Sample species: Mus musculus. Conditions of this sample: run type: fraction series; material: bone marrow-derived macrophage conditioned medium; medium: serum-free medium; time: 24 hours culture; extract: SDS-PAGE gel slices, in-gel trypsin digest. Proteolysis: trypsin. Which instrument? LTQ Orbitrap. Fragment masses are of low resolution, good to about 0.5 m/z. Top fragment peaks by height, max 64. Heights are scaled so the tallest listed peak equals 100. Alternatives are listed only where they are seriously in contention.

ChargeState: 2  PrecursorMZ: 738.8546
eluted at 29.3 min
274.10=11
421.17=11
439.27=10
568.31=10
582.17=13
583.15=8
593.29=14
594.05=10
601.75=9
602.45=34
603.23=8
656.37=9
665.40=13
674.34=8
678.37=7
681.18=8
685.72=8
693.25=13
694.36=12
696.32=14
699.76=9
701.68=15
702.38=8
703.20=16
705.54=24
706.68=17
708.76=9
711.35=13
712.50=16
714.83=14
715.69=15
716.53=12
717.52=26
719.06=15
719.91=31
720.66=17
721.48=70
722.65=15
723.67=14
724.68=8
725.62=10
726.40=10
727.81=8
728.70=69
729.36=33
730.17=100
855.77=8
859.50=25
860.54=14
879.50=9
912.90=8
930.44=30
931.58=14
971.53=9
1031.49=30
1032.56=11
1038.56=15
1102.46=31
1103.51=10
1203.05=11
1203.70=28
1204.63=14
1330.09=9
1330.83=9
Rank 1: SWTATAYKEYEK
Probability correct: 99%
PTMs: none | Molecular formula: C68H97N15O22 | Calculated monoisotopic mass: 1475.6933 Da | Precursor error: +0.9 ppm | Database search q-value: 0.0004 | Measured neutral mass: 1475.695 Da | Order taken from the database: S1-W2, Y10-K12
What each peak is:
274.10=11 [b2]
421.17=11 [y3-H2O or y6-H2O^2]
439.27=10 [y3]
568.31=10 [y4]
582.17=13 [?]
583.15=8 [?]
593.29=14 [?]
594.05=10 [?]
601.75=9 [?]
602.45=34 [y10^2]
603.23=8 [?]
656.37=9 [?]
665.40=13 [?]
674.34=8 [?]
678.37=7 [y5-H2O]
681.18=8 [?]
685.72=8 [?]
693.25=13 [?]
694.36=12 [?]
696.32=14 [y5]
699.76=9 [?]
701.68=15 [?]
702.38=8 [?]
703.20=16 [?]
705.54=24 [?]
706.68=17 [?]
708.76=9 [?]
711.35=13 [?]
712.50=16 [?]
714.83=14 [?]
715.69=15 [?]
716.53=12 [?]
717.52=26 [?]
719.06=15 [?]
719.91=31 [?]
720.66=17 [?]
721.48=70 [?]
722.65=15 [?]
723.67=14 [?]
724.68=8 [?]
725.62=10 [?]
726.40=10 [?]
727.81=8 [?]
728.70=69 [?]
729.36=33 [?]
730.17=100 [precursor-H2O^2]
855.77=8 [?]
859.50=25 [y6]
860.54=14 [y6 isotope]
879.50=9 [?]
912.90=8 [?]
930.44=30 [y7]
931.58=14 [y7 isotope]
971.53=9 [?]
1031.49=30 [y8]
1032.56=11 [y8 isotope]
1038.56=15 [b9]
1102.46=31 [y9]
1103.51=10 [y9 isotope]
1203.05=11 [?]
1203.70=28 [y10]
1204.63=14 [y10 isotope]
1330.09=9 [?]
1330.83=9 [?]